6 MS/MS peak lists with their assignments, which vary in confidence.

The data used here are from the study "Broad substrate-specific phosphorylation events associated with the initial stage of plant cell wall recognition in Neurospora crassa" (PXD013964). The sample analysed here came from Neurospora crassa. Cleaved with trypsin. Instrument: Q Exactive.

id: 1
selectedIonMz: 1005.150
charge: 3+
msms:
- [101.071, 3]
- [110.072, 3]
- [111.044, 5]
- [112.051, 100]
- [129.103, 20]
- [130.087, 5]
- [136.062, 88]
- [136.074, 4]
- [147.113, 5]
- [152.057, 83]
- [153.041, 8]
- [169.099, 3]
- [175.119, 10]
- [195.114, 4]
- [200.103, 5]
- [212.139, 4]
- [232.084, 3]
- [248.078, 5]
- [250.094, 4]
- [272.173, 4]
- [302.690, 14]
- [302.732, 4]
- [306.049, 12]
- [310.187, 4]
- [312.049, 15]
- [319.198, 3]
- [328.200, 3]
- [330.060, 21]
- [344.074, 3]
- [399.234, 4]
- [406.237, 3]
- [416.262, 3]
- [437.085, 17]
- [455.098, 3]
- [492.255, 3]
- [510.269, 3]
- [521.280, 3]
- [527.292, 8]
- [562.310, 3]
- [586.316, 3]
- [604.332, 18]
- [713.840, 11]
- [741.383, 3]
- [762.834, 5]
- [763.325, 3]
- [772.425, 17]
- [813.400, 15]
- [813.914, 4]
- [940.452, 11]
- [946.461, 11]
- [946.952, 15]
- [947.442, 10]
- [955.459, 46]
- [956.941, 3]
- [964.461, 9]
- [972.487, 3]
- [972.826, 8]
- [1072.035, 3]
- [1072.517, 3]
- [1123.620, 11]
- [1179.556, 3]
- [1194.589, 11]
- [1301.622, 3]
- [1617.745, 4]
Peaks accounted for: [(147.11, "y1 +K"), (319.20, "y3 +TA"), (406.24, "y4 +S"), (604.33, "y6 +PT"), (772.43, "y8 +PA"), (328.20, "b3 +KAQ"), (399.23, "b4 +A"), (527.29, "b5 +Q"), (129.10, "y1-H2O"), (130.09, "y1-NH3"), (586.32, "y6-H2O"), (1194.59, "y23-H3PO4 2+"), (310.19, "b3-H2O"), (510.27, "b5-NH3"), (1072.04, "b20-H3PO4 2+"), (101.07, "Q immonium")]
Putative IDs:
- KAQAQPDVEPERVEQPGEAT[Phospho]PAPTSTAK with an M+1 precursor, probable, 90%
Species: Neurospora crassa

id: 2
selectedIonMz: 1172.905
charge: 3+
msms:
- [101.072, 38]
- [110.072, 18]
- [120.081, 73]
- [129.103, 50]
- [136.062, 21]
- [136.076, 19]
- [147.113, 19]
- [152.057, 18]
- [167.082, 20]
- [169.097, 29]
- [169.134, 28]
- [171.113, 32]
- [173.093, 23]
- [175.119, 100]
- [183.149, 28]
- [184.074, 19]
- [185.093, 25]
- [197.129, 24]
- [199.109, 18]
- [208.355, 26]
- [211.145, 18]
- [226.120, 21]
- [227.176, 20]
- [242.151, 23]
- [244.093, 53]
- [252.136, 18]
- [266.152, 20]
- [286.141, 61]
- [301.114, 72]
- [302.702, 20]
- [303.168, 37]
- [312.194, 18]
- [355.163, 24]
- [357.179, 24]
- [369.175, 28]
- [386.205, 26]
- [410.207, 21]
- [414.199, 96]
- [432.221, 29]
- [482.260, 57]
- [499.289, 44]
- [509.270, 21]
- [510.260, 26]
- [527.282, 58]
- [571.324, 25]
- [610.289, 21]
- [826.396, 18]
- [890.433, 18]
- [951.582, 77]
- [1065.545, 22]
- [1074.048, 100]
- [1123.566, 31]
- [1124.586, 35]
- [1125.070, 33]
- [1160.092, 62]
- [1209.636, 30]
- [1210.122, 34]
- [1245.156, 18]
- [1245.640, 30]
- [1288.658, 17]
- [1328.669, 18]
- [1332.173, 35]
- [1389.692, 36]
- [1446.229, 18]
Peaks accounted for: [(175.12, "y1 +R"), (432.22, "y3 +QE"), (171.11, "b2 +LG"), (286.14, "b3 +D"), (414.20, "b4 +Q"), (527.28, "b5 +L"), (1074.05, "y21-H3PO4 2+"), (1160.09, "y23-H3PO4 2+"), (1288.66, "y26-H3PO4 2+"), (1332.17, "y27-H3PO4 2+"), (1389.69, "y28-H3PO4 2+"), (1446.23, "y29-H3PO4 2+"), (509.27, "b5-H2O"), (510.26, "b5-NH3"), (386.21, "a4"), (499.29, "a5"), (173.09, "int(AT)"), (183.15, "int(PL-CO)"), (199.11, "int(TP)"), (211.15, "int(PL)"), (227.18, "int(LL)"), (242.15, "int(QL)"), (244.09, "int(DQ)"), (301.11, "int(GDQ)"), (312.19, "int(TPL)"), (357.18, "int(DQL)"), (101.07, "Q immonium"), (120.08, "F immonium")]
Putative IDs:
- LGDQLLDSSAVATPLTGAGGSSTFS[Phospho]LVTRNSQER with an M+1 precursor, unlikely, 15%
- LGDQLLDSSAVATPLTGAGGSS[Phospho]TFSLVTRNSQER with an M+1 precursor, unlikely, 15%
- LGDQLLDSSAVATPLTGAGGS[Phospho]STFSLVTRNSQER with an M+1 precursor, unlikely, 15%
- LGDQLLDSSAVATPLTGAGGSSTFSLVTRNS[Phospho]QER with an M+1 precursor, unlikely, 10%

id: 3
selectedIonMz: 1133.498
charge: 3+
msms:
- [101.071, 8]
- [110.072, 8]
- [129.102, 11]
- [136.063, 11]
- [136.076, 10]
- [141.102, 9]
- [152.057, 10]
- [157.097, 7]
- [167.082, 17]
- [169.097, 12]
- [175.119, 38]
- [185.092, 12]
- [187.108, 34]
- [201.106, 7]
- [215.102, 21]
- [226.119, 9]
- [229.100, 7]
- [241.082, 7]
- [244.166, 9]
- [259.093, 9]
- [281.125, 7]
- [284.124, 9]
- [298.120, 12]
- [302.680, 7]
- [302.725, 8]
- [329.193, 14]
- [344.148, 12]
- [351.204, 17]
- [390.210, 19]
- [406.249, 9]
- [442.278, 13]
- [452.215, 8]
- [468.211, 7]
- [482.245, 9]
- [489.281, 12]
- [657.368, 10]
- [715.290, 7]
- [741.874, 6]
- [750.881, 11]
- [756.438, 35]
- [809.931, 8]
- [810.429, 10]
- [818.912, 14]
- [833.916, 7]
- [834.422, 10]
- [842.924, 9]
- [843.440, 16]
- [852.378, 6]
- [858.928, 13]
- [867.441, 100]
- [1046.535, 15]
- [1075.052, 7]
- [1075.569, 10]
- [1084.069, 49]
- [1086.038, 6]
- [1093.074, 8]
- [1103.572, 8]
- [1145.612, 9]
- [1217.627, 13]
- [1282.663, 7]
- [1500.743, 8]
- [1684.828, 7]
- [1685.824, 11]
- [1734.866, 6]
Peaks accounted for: [(175.12, "y1 +R"), (442.28, "y4 +GPL"), (657.37, "y6 +SQ"), (329.19, "y6 2+"), (1046.54, "y9 +NQF"), (1145.61, "y10 +V"), (1282.66, "y11 +H"), (818.91, "y14 2+ +PQE"), (867.44, "y15 2+ +P"), (215.10, "b2 +DV"), (344.15, "b3 +E"), (858.93, "y15-NH3 2+"), (187.11, "a2"), (452.22, "int(PPQE)"), (101.07, "Q immonium"), (110.07, "H immonium")]
Putative IDs:
- DVEETS[Phospho]QVNSLEAT[Phospho]PPQEHVNQFSQGPLR with an M+2 precursor, unlikely, 20%
- DVEETS[Phospho]QVNS[Phospho]LEATPPQEHVNQFSQGPLR with an M+2 precursor, unlikely, 15%
- DVEET[Phospho]SQVNSLEAT[Phospho]PPQEHVNQFSQGPLR with an M+2 precursor, unlikely, 15%
- DVEET[Phospho]S[Phospho]QVNSLEATPPQEHVNQFSQGPLR with an M+2 precursor, unlikely, 10%

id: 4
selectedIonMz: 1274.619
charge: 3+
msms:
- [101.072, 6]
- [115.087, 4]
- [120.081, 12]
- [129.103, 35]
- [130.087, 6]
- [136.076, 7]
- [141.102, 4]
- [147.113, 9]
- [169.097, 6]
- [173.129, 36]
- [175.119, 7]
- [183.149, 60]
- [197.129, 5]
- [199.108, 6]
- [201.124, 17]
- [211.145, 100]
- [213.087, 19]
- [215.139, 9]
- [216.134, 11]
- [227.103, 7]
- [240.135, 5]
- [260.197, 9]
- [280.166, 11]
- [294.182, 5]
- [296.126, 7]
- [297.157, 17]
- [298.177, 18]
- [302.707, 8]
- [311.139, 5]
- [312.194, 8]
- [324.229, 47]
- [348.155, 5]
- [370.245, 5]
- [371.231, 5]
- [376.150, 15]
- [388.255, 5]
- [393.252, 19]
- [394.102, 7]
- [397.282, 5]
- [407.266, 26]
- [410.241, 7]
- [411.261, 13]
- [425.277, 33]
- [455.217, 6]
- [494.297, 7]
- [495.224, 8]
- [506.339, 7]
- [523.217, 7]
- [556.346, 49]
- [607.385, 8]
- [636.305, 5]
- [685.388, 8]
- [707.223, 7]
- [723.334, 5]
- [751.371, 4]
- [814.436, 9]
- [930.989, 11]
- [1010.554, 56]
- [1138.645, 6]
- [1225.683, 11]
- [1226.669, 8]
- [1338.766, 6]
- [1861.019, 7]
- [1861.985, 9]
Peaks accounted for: [(147.11, "y1 +K"), (260.20, "y2 +L"), (388.26, "y3 +Q"), (556.35, "y5 +PA"), (685.39, "y6 +E"), (814.44, "y7 +E"), (1010.55, "y9 +PV"), (1138.65, "y10 +K"), (1225.68, "y11 +S"), (1338.77, "y12 +L"), (930.99, "y16 2+"), (201.12, "b2 +SI"), (298.18, "b3 +P"), (411.26, "b4 +L"), (129.10, "y1-H2O"), (130.09, "y1-NH3"), (370.25, "y3-H2O"), (371.23, "y3-NH3"), (280.17, "b3-H2O"), (393.25, "b4-H2O"), (506.34, "b5-H2O"), (607.39, "b6-H2O"), (173.13, "a2"), (294.18, "int(LTP-H2O)"), (297.16, "int(PAQ)"), (312.19, "int(LTP)"), (324.23, "int(IPL)"), (376.15, "int(PDY)"), (394.10, "int(PES[Phospho])"), (410.24, "int(PAQL)"), (425.28, "int(PLLT)"), (455.22, "int(PVEE)"), (523.22, "int(PDYF)"), (636.31, "int(PDYFL)"), (723.33, "int(PDYFLS)"), (101.07, "Q immonium"), (120.08, "F immonium"), (136.08, "Y immonium")]
Putative IDs:
- SIPLLTPES[Phospho]PTDNNNNTAPDYFLSKPVEEPAQLK with an M+2 precursor, possible, 45%
- SIPLLT[Phospho]PESPTDNNNNTAPDYFLSKPVEEPAQLK with an M+2 precursor, unlikely, 25%
- SIPLLTPESPTDNNNNT[Phospho]APDYFLSKPVEEPAQLK with an M+2 precursor, unlikely, 5%
- SIPLLTPESPT[Phospho]DNNNNTAPDYFLSKPVEEPAQLK with an M+2 precursor, unlikely, 5%

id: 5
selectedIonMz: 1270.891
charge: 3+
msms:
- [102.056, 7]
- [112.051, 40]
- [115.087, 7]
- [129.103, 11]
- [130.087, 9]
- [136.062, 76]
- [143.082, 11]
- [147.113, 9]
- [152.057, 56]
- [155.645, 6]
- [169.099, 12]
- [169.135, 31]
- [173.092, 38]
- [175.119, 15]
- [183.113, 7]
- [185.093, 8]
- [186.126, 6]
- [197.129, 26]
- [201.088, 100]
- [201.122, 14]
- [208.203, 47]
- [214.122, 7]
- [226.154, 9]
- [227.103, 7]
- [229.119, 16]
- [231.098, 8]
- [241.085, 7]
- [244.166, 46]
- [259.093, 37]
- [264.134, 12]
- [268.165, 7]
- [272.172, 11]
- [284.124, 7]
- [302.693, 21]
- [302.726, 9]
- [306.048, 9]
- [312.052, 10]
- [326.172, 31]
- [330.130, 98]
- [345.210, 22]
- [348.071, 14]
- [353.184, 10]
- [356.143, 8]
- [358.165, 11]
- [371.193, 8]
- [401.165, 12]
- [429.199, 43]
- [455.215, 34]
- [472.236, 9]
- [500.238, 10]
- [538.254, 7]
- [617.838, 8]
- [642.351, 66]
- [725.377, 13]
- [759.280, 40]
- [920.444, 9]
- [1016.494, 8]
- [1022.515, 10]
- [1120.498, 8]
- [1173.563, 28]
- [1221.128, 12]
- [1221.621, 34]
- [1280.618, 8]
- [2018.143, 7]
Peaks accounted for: [(147.11, "y1 +K"), (244.17, "y2 +P"), (345.21, "y3 +T"), (642.35, "y6 +PAE"), (1120.50, "y10"), (201.09, "b2 +AE"), (330.13, "b3 +E"), (429.20, "b4 +V"), (500.24, "b5 +A"), (129.10, "y1-H2O"), (130.09, "y1-NH3"), (226.15, "y2-H2O"), (229.12, "y4-NH3 2+"), (725.38, "y7-H3PO4"), (1022.52, "y10-H3PO4"), (173.09, "a2"), (268.17, "int(VAP)"), (326.17, "int(PVE)"), (356.14, "int(EEP)"), (371.19, "int(TPAT)"), (455.22, "int(PVEE)"), (102.06, "E immonium")]
Putative IDs:
- AEEVAPVEETPATEEPAAKEEATET[Phospho]PAET[Phospho]PAETPK with an M+1 precursor, likely, 65%
- AEEVAPVEETPATEEPAAKEEAT[Phospho]ETPAET[Phospho]PAETPK with an M+1 precursor, unlikely, 10%
- AEEVAPVEET[Phospho]PATEEPAAKEEATETPAET[Phospho]PAETPK with an M+1 precursor, unlikely, 10%
Species: Neurospora crassa

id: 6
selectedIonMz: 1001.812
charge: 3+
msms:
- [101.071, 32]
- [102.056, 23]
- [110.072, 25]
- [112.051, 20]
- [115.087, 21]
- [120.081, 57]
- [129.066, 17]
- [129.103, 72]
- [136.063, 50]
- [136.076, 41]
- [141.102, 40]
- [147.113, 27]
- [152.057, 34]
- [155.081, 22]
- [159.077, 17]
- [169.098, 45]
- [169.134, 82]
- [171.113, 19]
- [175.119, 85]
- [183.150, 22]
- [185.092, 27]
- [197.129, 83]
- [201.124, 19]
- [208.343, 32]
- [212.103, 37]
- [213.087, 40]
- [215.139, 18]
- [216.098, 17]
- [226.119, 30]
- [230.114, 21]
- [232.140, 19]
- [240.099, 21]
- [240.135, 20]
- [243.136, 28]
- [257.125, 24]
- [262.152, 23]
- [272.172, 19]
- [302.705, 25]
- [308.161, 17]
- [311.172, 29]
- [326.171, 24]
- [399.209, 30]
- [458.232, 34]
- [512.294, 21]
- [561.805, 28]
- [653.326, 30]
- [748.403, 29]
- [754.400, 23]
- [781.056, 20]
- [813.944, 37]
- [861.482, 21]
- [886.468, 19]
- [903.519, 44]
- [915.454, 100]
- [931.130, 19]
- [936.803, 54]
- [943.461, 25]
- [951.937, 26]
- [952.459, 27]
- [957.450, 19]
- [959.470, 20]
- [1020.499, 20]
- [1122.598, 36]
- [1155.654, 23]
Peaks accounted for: none
Putative IDs: unassigned